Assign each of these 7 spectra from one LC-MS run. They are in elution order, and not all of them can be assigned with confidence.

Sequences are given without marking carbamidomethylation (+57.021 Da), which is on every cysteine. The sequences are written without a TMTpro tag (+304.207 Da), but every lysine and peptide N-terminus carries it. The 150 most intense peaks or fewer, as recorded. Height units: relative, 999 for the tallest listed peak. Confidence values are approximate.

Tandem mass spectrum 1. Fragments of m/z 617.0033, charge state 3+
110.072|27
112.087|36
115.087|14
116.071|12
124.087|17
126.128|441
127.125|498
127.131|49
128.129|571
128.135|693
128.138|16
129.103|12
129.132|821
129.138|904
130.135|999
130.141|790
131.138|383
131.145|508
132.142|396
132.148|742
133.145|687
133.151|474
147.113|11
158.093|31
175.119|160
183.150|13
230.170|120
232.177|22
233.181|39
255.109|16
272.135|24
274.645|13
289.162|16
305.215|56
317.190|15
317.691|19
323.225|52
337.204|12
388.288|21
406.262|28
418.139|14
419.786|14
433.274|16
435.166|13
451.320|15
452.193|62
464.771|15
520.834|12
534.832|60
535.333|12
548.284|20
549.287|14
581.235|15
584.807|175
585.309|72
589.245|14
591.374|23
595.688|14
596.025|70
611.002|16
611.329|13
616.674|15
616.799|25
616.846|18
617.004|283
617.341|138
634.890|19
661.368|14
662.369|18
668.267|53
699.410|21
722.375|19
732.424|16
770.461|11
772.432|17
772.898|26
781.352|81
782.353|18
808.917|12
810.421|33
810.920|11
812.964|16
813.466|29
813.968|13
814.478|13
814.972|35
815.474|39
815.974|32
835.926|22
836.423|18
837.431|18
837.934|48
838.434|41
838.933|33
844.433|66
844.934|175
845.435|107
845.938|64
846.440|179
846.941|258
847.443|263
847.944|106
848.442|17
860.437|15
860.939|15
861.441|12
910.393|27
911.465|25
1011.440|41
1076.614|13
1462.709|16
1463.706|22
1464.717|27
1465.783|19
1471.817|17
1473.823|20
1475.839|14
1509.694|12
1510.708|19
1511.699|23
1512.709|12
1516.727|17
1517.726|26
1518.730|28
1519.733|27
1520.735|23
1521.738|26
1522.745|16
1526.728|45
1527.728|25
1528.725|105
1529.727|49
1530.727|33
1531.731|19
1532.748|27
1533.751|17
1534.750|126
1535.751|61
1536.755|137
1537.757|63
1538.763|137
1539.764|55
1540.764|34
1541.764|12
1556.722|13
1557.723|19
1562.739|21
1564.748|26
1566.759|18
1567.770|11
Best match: not identified

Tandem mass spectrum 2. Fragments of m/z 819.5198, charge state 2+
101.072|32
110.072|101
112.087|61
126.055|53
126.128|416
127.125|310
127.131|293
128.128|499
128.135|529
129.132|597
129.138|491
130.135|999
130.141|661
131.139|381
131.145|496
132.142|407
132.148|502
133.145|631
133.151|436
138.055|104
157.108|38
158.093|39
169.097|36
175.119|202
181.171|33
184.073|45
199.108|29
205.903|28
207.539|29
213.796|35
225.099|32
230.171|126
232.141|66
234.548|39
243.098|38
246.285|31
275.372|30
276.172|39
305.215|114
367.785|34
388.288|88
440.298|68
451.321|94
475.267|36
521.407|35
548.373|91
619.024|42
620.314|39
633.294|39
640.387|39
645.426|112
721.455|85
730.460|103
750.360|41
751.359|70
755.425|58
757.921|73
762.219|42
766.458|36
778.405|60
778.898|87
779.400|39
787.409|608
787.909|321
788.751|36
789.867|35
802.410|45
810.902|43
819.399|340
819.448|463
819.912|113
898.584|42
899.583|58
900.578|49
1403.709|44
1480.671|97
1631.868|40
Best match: no confident match

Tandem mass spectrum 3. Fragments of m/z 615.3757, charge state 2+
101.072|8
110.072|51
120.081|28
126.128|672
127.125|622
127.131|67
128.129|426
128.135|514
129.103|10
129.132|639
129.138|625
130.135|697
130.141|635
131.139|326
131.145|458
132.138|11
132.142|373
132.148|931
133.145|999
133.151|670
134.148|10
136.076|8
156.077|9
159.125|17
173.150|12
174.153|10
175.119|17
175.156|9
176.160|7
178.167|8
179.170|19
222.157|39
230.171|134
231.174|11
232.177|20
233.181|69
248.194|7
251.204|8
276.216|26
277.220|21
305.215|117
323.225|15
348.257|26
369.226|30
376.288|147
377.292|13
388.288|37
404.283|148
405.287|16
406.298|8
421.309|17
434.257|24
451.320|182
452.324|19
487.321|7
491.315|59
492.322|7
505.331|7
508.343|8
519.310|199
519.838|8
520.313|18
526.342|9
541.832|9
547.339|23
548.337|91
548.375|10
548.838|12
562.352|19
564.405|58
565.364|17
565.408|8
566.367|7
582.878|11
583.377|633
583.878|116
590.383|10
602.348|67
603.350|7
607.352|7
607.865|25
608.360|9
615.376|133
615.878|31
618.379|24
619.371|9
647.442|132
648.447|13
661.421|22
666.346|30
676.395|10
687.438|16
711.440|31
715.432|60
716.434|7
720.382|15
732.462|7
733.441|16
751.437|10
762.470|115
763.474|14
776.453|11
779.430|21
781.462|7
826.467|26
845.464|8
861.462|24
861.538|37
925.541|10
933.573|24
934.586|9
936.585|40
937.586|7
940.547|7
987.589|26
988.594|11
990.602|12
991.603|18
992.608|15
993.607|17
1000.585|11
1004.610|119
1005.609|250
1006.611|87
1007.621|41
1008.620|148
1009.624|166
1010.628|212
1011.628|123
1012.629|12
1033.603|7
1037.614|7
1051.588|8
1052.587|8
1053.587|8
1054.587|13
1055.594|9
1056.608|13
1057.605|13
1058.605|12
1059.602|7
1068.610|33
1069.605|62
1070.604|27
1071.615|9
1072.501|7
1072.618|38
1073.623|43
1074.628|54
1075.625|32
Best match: no confident match

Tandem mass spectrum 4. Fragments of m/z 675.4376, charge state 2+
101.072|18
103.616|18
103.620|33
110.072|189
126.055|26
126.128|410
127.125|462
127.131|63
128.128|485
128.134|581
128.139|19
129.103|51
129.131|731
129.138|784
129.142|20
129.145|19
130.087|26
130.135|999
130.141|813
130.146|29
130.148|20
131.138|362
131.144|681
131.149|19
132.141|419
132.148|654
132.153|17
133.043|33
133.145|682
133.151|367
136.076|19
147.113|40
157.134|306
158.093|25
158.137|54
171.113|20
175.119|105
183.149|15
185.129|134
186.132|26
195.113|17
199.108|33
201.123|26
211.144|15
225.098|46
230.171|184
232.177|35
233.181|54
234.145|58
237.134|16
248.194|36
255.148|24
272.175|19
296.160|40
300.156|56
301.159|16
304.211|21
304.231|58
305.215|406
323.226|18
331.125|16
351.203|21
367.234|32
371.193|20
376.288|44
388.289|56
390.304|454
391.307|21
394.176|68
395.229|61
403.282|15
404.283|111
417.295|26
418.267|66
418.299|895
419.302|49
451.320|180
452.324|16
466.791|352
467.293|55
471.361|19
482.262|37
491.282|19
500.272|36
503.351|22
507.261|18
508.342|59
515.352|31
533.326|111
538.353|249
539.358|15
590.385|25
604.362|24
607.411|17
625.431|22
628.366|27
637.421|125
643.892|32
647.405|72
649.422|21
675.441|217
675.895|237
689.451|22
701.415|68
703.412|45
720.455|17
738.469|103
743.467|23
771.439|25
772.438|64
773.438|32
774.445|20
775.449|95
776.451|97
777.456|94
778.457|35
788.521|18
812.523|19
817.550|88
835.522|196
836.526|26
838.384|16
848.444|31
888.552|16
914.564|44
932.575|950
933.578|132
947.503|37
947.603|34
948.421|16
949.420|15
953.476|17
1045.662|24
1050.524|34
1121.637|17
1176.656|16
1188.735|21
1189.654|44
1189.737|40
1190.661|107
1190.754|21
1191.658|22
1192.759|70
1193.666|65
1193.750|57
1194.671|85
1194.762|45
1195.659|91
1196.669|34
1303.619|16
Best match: LPPTVSK (probable)
PTMs: only the fixed ones | Elemental formula: C50[13C]14H110N10[15N]4O16 | Precursor mass error: +2.3 ppm
Assignments: 451.320 = y1 +K, 538.353 = y2 +S, 637.421 = y3 +V, 738.469 = y4 +T, 835.522 = y5 +P, 418.267 = y5++, 932.575 = y6 +P, 466.791 = y6++, 418.299 = b1 +L, 515.352 = b2 +P, 812.523 = b5 +PTV, 720.455 = y4-H2O, 914.564 = y6-H2O, 390.304 = a1, 675.441 = prec++, 171.113 = int(PT-CO), 195.113 = int(PP), 199.108 = int(PT), 201.123 = int(TV), 296.160 = int(PPT), 395.229 = int(PPTV), 482.262 = int(PPTVS), 305.215 = intact tag, 126.128 = reporter, 127.125 = reporter, 127.131 = reporter, 128.128 = reporter, 128.134 = reporter, 128.139 = reporter, 129.131 = reporter, 129.138 = reporter, 129.142 = reporter, 129.145 = reporter, 130.135 = reporter, 130.141 = reporter, 130.146 = reporter, 130.148 = reporter, 131.138 = reporter, 131.144 = reporter, 131.149 = reporter, 132.141 = reporter, 132.148 = reporter, 132.153 = reporter, 133.145 = reporter, 133.151 = reporter, 391.307 = a1 iso1, 419.302 = b1 iso1, 452.324 = y1 iso1, 467.293 = y6++ iso1, 539.358 = y2 iso1, 836.526 = y5 iso1, 933.578 = y6 iso1

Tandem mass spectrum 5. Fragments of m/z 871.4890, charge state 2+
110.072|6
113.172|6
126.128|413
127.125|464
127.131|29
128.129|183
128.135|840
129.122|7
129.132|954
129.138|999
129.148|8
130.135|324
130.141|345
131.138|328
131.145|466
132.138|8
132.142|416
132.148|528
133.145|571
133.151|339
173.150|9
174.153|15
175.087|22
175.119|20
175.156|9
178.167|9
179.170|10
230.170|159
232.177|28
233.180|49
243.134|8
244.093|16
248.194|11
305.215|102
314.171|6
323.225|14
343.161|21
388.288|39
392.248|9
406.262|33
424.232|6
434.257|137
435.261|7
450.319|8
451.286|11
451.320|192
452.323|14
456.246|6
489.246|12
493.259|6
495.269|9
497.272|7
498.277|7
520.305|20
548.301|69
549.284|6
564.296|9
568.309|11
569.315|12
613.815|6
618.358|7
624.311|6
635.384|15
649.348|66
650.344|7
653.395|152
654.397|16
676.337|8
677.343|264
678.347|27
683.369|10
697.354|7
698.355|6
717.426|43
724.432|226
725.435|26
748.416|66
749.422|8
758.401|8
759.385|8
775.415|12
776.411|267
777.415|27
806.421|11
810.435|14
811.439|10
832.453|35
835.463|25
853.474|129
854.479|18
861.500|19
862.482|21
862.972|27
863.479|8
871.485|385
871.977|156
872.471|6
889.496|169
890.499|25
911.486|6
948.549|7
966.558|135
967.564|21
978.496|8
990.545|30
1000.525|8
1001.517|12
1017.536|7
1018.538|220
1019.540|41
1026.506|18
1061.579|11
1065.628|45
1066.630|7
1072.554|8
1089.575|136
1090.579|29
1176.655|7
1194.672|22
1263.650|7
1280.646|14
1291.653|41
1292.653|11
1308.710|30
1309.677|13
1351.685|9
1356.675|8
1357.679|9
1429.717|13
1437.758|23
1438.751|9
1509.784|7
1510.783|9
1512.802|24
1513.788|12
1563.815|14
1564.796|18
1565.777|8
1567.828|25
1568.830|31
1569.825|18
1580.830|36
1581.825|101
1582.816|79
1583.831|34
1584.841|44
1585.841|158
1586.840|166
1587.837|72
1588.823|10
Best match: not identified

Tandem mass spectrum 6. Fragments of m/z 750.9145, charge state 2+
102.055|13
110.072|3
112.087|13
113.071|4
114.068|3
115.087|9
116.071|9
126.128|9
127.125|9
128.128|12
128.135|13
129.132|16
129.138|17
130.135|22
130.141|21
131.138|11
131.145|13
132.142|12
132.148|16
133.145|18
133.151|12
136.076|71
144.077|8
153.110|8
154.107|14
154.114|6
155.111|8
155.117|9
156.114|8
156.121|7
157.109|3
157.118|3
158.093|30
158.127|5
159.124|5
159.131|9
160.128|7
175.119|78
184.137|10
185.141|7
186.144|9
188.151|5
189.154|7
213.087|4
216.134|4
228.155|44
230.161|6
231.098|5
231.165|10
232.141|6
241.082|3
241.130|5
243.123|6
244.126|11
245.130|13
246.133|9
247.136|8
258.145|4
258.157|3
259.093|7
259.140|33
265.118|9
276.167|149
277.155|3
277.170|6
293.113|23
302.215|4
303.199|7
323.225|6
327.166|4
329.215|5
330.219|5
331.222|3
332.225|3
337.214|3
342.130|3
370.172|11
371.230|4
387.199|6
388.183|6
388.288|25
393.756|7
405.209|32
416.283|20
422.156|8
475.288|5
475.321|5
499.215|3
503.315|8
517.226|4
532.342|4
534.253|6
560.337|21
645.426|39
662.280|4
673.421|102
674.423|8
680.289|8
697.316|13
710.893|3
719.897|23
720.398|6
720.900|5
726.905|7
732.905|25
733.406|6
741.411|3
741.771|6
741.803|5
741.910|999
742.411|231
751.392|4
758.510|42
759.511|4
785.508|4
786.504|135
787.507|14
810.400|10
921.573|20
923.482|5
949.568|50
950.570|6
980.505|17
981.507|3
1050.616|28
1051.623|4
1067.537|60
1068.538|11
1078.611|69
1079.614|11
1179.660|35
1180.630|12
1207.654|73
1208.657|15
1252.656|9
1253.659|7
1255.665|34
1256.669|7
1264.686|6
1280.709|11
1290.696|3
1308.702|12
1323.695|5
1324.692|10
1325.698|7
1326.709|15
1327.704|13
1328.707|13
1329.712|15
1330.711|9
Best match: unassigned

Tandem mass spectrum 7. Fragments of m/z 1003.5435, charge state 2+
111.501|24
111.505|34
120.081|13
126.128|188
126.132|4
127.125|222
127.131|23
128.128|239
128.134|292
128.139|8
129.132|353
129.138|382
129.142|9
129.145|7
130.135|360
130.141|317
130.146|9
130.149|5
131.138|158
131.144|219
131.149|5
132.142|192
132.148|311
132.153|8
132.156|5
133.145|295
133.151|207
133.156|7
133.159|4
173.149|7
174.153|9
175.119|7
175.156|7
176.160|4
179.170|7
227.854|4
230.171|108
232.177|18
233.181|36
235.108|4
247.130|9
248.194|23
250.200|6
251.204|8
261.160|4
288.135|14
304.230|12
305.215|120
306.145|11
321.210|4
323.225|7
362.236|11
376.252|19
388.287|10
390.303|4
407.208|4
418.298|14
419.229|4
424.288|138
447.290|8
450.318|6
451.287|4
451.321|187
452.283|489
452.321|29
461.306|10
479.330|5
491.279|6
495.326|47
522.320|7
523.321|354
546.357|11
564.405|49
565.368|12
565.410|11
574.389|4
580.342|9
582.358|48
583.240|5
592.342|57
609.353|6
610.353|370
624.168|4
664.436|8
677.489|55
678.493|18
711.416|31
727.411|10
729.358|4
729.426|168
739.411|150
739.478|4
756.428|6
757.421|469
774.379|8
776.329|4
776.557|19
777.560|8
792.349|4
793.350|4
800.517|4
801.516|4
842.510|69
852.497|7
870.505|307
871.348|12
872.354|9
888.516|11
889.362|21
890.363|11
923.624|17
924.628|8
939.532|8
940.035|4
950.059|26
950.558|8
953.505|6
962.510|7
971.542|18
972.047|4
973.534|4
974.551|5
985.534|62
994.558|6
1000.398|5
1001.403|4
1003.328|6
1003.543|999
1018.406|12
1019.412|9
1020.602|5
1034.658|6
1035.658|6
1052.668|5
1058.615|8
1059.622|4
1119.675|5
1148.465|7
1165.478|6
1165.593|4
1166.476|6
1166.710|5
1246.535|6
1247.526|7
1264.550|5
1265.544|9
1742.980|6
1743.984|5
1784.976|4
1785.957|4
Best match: no peptide assigned

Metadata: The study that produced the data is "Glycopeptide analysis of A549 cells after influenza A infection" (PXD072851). Cells lysed in strong lysis buffer, trypsin digestion, TMT labelling, glycopeptide enrichment with phenylboronic acid beads (glyco proteome), off-line pre-fractionation, nano-LC-MS/MS on Orbitrap (Q Exactive Plus / Exploris 480). Recorded for this sample: organism: Homo sapiens; influenza A virus; strain: A549; material: cells; fraction: F13. Proteolytic enzyme: trypsin. Fragmented using HCD.